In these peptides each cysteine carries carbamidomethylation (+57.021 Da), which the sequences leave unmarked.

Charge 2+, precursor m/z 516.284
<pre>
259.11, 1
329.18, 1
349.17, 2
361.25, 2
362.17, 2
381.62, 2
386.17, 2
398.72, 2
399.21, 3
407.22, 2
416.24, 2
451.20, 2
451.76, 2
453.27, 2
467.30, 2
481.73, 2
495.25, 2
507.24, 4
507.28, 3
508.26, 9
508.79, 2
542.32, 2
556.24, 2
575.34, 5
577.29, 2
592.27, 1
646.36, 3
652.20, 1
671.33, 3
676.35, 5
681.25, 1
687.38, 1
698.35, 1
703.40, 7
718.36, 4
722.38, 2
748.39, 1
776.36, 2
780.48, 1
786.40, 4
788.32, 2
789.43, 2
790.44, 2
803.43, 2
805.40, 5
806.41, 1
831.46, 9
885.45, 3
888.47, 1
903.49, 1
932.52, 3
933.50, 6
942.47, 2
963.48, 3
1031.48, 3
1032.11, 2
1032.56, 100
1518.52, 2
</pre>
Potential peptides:
#1 VTQQDVK(+86.04)K - toss-up, 60%
#2 VTQQDVKK(+86.04) - long shot, 30%
The peaks do not settle the modification site.
Protein: Radixin (Rdx, P26043) | Observed mass: 1030.553 Da
Fragment annotation (first sequence): 831.46 y6, 703.40 y5, 575.34 y4, 932.52 y7, 885.45 b7, 507.28 parent-H2O(2+), 671.33 b6, 416.24 y6(2+), 407.22 y6-H2O(2+), 361.25 y2, 329.18 b3

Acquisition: Derived from Mus musculus. Protease for the digest: trypsin. What were the spectra measured on? timsTOF Pro. Where isotope peaks gave a fragment's charge, it was converted to its singly charged m/z.